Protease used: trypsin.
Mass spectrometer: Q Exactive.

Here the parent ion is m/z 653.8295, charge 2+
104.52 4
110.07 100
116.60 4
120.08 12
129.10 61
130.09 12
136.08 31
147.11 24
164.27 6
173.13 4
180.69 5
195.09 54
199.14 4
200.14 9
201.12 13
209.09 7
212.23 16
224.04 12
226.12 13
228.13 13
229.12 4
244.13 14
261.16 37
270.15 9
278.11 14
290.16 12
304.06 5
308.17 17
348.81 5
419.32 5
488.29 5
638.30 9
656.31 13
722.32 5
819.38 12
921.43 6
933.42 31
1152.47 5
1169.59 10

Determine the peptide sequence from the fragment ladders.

With m/z 653.8295 and charge 2+, the precursor has a neutral mass of 1305.644 Da.

y series, C-terminal residue first, counted from water plus a proton (19.018):
y1 147.11: +128.09 = K
y2 261.16: +114.05 = N
y4 488.29: +227.13 = a gap consistent with A + R, or L/I + N, or Q + V
y 1169.59: +681.30 = an unread stretch
Delta mass, final y ion to intact peptide (MH+): 137.06 = H

b series (read from the N-terminus; start 1.007, a proton):
b2 195.09: +194.08 = a gap consistent with G + H
b3 308.17: +113.08 = L/I
b 656.31: +348.14 = an unread stretch
b 819.38: +163.07 = Y
b 933.42: +114.04 = N
Step from the final b ion to the whole peptide (MH+ - H2O): 355.22 = an unread stretch

Across the two ladders, b 195.09 to the complement of y 1169.59: 57.02 = G
Across the two ladders, b 933.42 to the complement of y 261.16: 113.08 = L/I

Reading, N- to C-terminus: HGL[348.14]YNLNK (unresolved stretches are given as masses). L = Leu or Ile.

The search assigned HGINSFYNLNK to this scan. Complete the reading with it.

- NSF: calculated 348.143, observed 348.14
Whole peptide: calculated 1305.647 Da, measured 1305.644.

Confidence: firm, 99%
Identified fragments: immonium H (110.07), immonium F (120.08), y1-H2O (129.10), y1-NH3 (130.09), immonium Y (136.08), y1 (147.11), b2 (195.09), internal IN-CO (200.14), internal IN (228.13), y2-NH3 (244.13), y2 (261.16), internal YN (278.11), b3-H2O (290.16), b3 (308.17), y4 (488.29), b6-H2O (638.30), b6 (656.31), b7 (819.38), b8 (933.42), y10 (1169.59)